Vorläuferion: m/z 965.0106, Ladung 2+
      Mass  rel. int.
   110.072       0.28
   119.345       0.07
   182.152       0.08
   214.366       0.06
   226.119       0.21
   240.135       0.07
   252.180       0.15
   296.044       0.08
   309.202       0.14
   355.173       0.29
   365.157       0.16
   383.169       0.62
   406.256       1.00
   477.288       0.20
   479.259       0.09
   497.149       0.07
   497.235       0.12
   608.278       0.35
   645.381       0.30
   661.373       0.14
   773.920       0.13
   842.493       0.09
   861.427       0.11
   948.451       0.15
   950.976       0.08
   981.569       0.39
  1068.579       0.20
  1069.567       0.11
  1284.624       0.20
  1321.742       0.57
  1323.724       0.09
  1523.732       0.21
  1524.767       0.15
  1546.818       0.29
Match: GSTHPQPGVSPPAAPAAPGPK(+8.01)
Confidence: probable
Runners-up: none
Molecular formula: C79[13C]6H133N23[15N]2O26
Theoretical neutral mass: 1927.9996 Da
Share of listed intensity explained: 86%
Cleavages seen: 9 of 20
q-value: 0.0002
Marked peaks:
110.07 imm(H)
226.12 int PQ
240.14 int PAA
252.18 y2
309.20 y3
355.17 a4
365.16 b4-H2O
383.17 b4
406.26 y4
477.29 y5
479.26 int PQPGV
608.28 b6
645.38 y7
661.37 y15++
773.92 y17++
861.43 b9
948.45 b10
981.57 y11
1068.58 y12
1284.62 b14
1321.74 y15
1523.73 b17
1546.82 y17

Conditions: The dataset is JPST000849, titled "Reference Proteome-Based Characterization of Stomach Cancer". Derived from Homo sapiens. Recorded for this sample: strain: SNU-16; material: cells; health: stomach cancer; fraction: fraction 6. Digestion protease: trypsin. The mass spectrometer used was Q Exactive, with HCD as the fragmentation method.